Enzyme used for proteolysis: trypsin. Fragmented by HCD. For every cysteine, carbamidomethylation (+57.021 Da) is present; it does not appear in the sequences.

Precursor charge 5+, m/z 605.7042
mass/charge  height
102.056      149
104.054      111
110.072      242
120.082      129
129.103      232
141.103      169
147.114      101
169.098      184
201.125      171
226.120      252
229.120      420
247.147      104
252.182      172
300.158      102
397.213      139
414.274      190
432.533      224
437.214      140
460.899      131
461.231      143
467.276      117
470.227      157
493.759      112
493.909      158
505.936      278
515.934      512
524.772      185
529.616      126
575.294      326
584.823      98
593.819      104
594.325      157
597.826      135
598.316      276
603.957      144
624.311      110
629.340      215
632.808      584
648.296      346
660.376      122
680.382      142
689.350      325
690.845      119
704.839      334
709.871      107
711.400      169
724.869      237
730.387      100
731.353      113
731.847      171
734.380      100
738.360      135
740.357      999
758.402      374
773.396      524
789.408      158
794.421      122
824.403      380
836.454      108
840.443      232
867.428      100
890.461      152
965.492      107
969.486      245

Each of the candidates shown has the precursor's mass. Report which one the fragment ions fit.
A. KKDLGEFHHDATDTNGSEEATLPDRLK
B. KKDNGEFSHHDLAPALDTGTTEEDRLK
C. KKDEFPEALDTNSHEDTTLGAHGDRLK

B, peptide KKDNGEFSHHDLAPALDTGTTEEDRLK. Matched b and y ions by option: 2 for A, 19 for B and 4 for C.

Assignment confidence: 99%
Labelled peaks: 102.056 Imm-E, 110.072 Imm-H, 120.082 Imm-F, 129.103 b2 2+, 141.103 int. AP-CO, 147.114 y1, 169.098 int. AP, 201.125 int. DL-CO, 229.120 int. DL, 300.158 int. DLA, 397.213 int. DLAP, 432.533 b11 3+, 437.214 int. HDLA, 470.227 b12 3+, 493.909 b13 3+, 515.934 y14 3+, 524.772 y9 2+, 575.294 y10 2+, 632.808 y11 2+, 648.296 b11 2+, 660.376 y5, 689.350 y12 2+, 704.839 b12 2+, 724.869 y13 2+, 731.353 b13-H2O 2+, 731.847 b13-NH3 2+, 740.357 b13 2+, 773.396 y14 2+, 789.408 y6, 824.403 b15 2+, 890.461 y7